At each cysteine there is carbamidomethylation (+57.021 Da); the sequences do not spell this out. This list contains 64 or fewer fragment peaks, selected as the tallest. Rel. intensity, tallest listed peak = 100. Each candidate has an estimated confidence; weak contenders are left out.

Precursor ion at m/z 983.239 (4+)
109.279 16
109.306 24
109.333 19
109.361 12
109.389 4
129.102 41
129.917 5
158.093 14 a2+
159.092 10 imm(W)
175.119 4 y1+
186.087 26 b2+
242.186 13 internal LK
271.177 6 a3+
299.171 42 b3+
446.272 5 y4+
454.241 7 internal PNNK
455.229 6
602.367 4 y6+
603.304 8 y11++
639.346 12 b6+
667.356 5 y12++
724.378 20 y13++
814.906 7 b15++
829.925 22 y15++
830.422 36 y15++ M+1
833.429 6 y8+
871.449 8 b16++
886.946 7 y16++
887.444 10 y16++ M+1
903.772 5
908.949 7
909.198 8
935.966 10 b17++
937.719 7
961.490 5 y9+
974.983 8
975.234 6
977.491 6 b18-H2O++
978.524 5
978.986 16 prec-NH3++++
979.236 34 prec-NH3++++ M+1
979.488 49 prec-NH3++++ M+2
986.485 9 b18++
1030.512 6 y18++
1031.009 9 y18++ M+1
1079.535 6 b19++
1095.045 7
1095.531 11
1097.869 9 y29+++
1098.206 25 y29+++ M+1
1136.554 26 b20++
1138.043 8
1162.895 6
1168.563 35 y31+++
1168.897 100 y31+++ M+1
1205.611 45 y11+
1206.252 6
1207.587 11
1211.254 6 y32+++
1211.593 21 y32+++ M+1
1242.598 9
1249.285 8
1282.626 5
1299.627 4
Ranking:
1. NALKPDNRIESEGGFIETWNPNNKPFQCAGVALSR (very strong, 99%)
Chemical formula: C171H265N51O54S; Calculated mass: 3928.9279 Da; Matched intensity: 73%; Cleavages seen: 18 of 34; Neutral mass: 3928.927 Da; Peptide ends: one end was not made by the enzyme; Residues whose order the peaks leave open: N1-A2, P5-D6, N7-F15, P21-N22, P25-F26, C28-A29, G30-V31, A32-S34

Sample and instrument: The sample: material: tempeh; extract: SDS lysate, S-Trap tryptic peptides. Protein cleavage by trypsin. Acquisition details: instrument Orbitrap Exploris 480, fragmentation HCD.